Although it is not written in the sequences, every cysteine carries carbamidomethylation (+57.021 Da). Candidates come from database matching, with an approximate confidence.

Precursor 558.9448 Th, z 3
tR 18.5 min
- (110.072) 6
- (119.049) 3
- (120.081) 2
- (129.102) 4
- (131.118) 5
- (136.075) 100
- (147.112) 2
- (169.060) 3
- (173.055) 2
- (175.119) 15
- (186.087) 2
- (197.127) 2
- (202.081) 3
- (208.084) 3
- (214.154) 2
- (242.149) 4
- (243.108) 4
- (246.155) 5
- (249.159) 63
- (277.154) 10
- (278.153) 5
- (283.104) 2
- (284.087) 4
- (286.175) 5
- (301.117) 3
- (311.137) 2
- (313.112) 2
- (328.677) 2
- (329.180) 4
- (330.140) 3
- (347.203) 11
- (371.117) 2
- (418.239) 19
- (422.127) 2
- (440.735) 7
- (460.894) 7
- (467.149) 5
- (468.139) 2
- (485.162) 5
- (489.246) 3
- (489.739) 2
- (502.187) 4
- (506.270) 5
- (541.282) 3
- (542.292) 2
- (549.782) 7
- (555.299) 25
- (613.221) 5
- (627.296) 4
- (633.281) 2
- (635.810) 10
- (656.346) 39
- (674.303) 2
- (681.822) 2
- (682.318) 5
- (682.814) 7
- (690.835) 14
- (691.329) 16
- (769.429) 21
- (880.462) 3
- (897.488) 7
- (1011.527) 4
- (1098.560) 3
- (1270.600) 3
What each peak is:
ion	m/z
y1	175.119
y2	246.155
y3	347.203
y4	418.239
y5	555.299
y5++	278.153
y6	656.346
y6++	328.677
y7	769.429
y8	897.488
y9	1011.527
y9++	506.270
y10	1098.560
y10++	549.782
y12	1270.600
y12++	635.810
b2	277.154
y8-NH3	880.462
y8-NH3++	440.735
y12-NH3++	627.296
y13-H2O++	690.835
y13-NH3++	691.329
a2	249.159
int GD	173.055
int QG	186.087
int SN	202.081
int LQ-CO	214.154
int LQ	242.149
int NQ	243.108
int SNQ	330.140
Imm-H	110.072
Imm-Y	136.075
Proposed sequence: YLQGDSNQLTHATAR
Match confidence: 99%
Other contenders: nothing close
Modified residues: none; Elemental formula: C70H111N23O25; Precursor mass error: +0.3 ppm; Explained intensity: 80%; Backbone bonds with an ion: 12 of 14; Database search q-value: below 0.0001; Residues the ladder does not order: Y1-L2, G4-D5

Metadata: Protease for the digest: trypsin. Measured on Q Exactive (HCD).